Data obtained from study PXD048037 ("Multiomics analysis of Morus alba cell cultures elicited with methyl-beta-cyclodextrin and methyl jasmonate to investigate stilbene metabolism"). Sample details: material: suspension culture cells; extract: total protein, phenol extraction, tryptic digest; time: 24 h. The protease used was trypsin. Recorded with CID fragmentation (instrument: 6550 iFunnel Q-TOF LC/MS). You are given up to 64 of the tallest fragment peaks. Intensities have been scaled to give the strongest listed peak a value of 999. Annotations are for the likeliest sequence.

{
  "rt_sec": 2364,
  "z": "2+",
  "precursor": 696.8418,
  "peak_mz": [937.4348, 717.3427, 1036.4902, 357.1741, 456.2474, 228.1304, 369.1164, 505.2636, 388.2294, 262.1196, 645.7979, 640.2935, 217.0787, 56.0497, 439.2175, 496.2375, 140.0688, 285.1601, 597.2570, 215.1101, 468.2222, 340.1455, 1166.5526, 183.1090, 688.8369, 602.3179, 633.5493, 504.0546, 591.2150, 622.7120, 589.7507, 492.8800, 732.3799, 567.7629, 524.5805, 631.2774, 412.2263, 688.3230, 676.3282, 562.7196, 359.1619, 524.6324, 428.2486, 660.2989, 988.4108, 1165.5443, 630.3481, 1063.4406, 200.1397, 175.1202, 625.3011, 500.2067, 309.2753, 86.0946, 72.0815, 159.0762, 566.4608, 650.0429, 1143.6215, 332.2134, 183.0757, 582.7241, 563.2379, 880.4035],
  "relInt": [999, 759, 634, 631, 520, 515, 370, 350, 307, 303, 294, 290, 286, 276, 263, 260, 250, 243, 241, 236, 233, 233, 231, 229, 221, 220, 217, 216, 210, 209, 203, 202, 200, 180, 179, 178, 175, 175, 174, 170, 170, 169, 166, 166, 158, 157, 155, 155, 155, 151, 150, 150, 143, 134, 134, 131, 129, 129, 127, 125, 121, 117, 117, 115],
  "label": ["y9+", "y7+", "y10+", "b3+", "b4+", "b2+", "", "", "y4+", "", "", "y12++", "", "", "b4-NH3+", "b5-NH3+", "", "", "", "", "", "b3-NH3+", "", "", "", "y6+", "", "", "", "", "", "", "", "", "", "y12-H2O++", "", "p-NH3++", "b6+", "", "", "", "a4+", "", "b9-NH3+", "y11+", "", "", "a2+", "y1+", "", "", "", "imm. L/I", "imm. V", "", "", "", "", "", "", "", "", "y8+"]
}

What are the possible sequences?
LNEVGYDDVGGVR
P(correct): 99%
Next best: nothing close

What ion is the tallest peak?
m/z 937.4348 is due to y9+, that is, the last 9 residues (GYDDVGGVR), charge 1+.

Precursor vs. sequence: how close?
The calculated m/z comes out at 696.8413, for an error of +0.7 ppm.

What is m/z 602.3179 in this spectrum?
For m/z 602.3179, the assignment is y6+: the last 6 residues (DVGGVR), charge 1+.

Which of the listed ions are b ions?
b2, b3, b4 and b6.